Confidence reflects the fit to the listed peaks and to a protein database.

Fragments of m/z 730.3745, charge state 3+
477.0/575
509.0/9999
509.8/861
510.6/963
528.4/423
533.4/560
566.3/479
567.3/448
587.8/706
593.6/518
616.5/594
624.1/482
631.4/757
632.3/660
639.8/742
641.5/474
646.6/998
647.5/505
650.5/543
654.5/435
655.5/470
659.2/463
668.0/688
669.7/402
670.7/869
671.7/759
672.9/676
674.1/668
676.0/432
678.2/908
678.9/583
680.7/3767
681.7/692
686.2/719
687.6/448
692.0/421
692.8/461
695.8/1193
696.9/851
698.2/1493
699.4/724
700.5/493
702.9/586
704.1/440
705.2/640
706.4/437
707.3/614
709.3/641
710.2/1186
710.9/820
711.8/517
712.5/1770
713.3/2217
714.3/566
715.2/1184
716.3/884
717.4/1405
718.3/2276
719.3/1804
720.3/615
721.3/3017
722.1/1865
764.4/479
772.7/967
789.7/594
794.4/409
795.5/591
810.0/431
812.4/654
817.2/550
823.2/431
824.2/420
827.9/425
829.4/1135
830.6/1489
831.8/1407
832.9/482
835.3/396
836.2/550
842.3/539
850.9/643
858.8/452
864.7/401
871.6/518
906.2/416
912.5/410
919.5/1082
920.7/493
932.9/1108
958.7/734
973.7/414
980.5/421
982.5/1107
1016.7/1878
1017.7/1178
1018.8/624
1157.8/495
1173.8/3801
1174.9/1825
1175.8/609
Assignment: GGGPTYLAIQSQPPGSVM(+15.99)GSLR
Assignment confidence: 90%
Modified residues: oxidation on M18
Bond coverage: 8 of 21
Measured neutral mass: 2188.102 Da
Peak labels:
* 509.0 = y(10)(2+)
* 533.4 = b(6)
* 646.6 = b(7)
* 647.5 = b(7)+i
* 680.7 = y(13)(2+)
* 713.3 = b(15)(2+)
* 717.4 = b(8)
* 772.7 = y(15)(2+)
* 830.6 = b(9)
* 919.5 = y(9)
* 958.7 = b(10)
* 1016.7 = y(10)
* 1017.7 = y(10)+i
* 1173.8 = b(12)
* 1174.9 = b(12)+i

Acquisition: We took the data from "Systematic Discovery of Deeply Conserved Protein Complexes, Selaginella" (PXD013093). The sample originates from Selaginella moellendorffii. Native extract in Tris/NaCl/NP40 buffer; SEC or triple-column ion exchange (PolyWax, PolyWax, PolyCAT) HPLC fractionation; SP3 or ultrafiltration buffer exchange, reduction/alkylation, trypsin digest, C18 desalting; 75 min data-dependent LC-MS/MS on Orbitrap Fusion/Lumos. Recorded for this sample: run type: fraction series; material: green tissue; extract: native protein extract, size exclusion chromatography; fraction: SEC fraction 05. The enzyme used for digestion was trypsin. These spectra were measured on Orbitrap Fusion Lumos. MS2 resolution: low (0.5 m/z tolerance).